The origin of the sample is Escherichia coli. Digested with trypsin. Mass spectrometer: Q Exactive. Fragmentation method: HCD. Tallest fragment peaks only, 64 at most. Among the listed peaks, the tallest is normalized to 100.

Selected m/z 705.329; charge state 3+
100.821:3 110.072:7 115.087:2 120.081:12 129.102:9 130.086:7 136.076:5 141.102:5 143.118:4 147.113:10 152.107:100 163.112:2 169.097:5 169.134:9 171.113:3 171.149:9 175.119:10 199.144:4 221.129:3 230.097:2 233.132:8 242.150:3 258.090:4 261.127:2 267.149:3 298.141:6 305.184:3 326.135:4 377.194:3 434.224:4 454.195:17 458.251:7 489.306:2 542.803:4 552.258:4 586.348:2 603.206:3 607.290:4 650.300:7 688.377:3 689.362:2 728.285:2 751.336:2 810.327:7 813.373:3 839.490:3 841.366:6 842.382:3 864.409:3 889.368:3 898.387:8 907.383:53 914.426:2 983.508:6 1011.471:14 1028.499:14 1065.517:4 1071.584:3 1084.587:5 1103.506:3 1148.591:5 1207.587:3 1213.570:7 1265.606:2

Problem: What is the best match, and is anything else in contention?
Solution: FPEHC(cam)GIGIK(cr)PC(cam)SEEGTK
Est. probability: 0.99

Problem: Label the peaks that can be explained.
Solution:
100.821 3 ?
110.072 7 imm H
115.087 2 ?
120.081 12 imm F
129.102 9 y1-H2O
130.086 7 y1-NH3
136.076 5 ?
141.102 5 ?
143.118 4 ?
147.113 10 y1
152.107 100 ?
163.112 2 ?
169.097 5 ?
169.134 9 ?
171.113 3 ?
171.149 9 ?
175.119 10 ?
199.144 4 ?
221.129 3 ?
230.097 2 ?
233.132 8 ?
242.150 3 ?
258.090 4 ?
261.127 2 ?
267.149 3 ?
298.141 6 ?
305.184 3 y3
326.135 4 ?
377.194 3 ?
434.224 4 y4
454.195 17 y8++
458.251 7 ?
489.306 2 ?
542.803 4 ?
552.258 4 y9++
586.348 2 ?
603.206 3 int(PC(cam)SEE)
607.290 4 ?
650.300 7 y6
688.377 3 ?
689.362 2 ?
728.285 2 b6
751.336 2 ?
810.327 7 y7
813.373 3 a7
839.490 3 ?
841.366 6 b7
842.382 3 ?
864.409 3 ?
889.368 3 y8-H2O
898.387 8 b8
907.383 53 y8
914.426 2 ?
983.508 6 ?
1011.471 14 b9
1028.499 14 ?
1065.517 4 ?
1071.584 3 ?
1084.587 5 ?
1103.506 3 y9
1148.591 5 ?
1207.587 3 b10
1213.570 7 ?
1265.606 2 ?

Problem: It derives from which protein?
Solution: Isocitrate dehydrogenase [NADP] (icd, P08200), residues 190 to 207.

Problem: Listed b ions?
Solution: b6, b7, b8, b9 and b10.

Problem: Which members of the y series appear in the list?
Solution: y1, y3, y4, y6, y7, y8 and y9.